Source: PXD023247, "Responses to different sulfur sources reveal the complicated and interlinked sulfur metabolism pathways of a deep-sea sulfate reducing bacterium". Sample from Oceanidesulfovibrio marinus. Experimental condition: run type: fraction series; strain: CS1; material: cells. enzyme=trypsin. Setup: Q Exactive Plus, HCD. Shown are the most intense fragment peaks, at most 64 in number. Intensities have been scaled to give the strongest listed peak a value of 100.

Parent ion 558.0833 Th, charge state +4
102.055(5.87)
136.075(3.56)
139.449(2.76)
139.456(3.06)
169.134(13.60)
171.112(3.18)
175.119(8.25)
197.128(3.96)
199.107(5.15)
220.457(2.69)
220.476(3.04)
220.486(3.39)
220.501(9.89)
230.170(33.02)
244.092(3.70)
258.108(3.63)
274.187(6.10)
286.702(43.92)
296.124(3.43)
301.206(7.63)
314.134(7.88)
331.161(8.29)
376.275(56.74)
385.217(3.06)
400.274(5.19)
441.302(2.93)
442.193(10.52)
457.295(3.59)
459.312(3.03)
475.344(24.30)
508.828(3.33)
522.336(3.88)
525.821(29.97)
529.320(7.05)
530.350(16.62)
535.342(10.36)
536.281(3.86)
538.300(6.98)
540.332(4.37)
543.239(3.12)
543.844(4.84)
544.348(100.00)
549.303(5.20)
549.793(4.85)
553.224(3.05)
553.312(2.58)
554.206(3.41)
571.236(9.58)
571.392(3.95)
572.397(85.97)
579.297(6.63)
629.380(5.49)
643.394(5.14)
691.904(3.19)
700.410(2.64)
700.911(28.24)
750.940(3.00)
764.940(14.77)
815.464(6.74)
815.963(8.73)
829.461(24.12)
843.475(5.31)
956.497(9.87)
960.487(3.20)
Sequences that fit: {"[TMT6plex]-AVGTATK[TMT6plex]PTDQEPVK[TMT6plex]": "high, 99%"}
Chemical formula: C90[13C]12H172N21[15N]3O30
Explained intensity: 76%
Bonds covered: 11 of 14
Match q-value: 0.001
Protein: Polymer-forming cytoskeletal protein (DQK91_04625, A0A6P1ZJQ1)
Position in protein: 122-136
Protein's organism: Oceanidesulfovibrio marinus
Order not fixed by the main ion series: T4-A5, T6-K7, P8-T9
Ion assignments: 102.055 [Imm-E], 169.134 [int(PV-CO)], 171.112 [int(PT-CO)], 197.128 [int(PV)], 199.107 [int(PT)], 230.170 [cleaved tag], 244.092 [int(DQ)], 258.108 [int(QE)], 286.702 [y3++], 296.124 [int(PTD-H2O)], 301.206 [b1], 314.134 [int(PTD)], 331.161 [int(GTAT)], 376.275 [y1], 400.274 [b2], 441.302 [int(TK[TMT6plex]-H2O)], 442.193 [int(PTDQ)], 457.295 [b3], 459.312 [int(TK[TMT6plex])], 475.344 [y2], 530.350 [int(ATK[TMT6plex])], 535.342 [b7-H2O++], 540.332 [b4-H2O], 544.348 [b7++], 571.236 [int(PTDQE)], 572.397 [y3], 629.380 [b5], 643.394 [b9++], 691.904 [b10-H2O++], 700.911 [b10++], 764.940 [b11++], 829.461 [b12++]